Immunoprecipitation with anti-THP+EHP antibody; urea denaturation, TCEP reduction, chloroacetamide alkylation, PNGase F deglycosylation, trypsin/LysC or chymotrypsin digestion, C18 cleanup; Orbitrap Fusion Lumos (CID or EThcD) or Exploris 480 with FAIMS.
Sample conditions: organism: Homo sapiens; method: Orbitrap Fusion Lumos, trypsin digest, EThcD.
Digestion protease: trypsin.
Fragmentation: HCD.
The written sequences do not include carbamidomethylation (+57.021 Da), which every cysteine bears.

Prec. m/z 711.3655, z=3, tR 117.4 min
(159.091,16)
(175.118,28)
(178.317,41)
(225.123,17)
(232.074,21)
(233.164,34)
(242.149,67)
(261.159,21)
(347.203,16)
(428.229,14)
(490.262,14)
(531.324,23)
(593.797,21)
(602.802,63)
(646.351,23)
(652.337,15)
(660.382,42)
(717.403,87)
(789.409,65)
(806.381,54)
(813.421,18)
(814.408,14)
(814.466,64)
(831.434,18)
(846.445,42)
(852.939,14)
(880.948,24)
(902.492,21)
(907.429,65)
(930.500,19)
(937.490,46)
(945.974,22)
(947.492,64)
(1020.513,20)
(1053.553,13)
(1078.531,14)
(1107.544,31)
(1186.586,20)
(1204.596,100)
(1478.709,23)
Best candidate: IQWPKPMATMTEGPQLFR with an M+1 precursor
Estimated confidence: 0.90
Modified residues: none; Molecular formula: C97H151N25O25S2; Calculated monoisotopic mass: 2130.0754 Da; Bonds covered: 9 of 17
Explained peaks: 717.403 (y6), 242.149 (b2), 947.492 (y8), 846.445 (y7), 660.382 (y5), 175.118 (y1), 1478.709 (y13), 225.123 (b2-NH3), 159.091 (immonium W), 428.229 (b3), 1078.531 (y9), 1053.553 (b9)